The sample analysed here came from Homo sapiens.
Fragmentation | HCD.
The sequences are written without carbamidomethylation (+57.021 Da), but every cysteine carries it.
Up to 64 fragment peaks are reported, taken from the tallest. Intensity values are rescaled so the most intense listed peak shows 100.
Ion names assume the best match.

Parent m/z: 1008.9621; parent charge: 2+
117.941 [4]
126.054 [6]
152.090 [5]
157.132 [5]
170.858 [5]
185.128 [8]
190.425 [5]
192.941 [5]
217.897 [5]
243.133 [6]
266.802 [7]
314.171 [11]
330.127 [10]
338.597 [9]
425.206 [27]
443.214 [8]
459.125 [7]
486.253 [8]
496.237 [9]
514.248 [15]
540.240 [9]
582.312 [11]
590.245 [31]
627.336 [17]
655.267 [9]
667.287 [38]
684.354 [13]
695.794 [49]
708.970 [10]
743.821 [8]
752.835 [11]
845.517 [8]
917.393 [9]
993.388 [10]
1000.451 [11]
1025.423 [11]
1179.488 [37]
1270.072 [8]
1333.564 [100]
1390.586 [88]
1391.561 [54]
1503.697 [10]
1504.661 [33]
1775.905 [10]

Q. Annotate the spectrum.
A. 540.240 [y4], 655.267 [y5 +D], 1025.423 [y9], 1179.488 [y11 +PG], 590.245 [y11^2], 1333.564 [y13 +PG], 667.287 [y13^2], 1390.586 [y14 +G], 695.794 [y14^2], 185.128 [b2 +AL], 314.171 [b3 +Q[+0.9840]], 443.214 [b4 +E], 514.248 [b5 +A], 627.336 [b6 +L], 684.354 [b7 +G], 743.821 [y15-NH3^2], 496.237 [b5-H2O], 157.132 [a2], 486.253 [a5], 1000.451 [precursor-NH3^2], 243.133 [int LQ[+0.9840]], 330.127 [int Q[+0.9840]EA]

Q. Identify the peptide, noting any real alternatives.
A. ALQ[+0.9840]EALGPGPGPTGDDDYSR
Match confidence: 99%

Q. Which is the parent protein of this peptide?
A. Probable thioesterase PNKD (PNKD, Q8N490), residues 349 to 368.

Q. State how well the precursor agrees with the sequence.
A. Error in ppm: +1.2 (calculated m/z 1008.9609).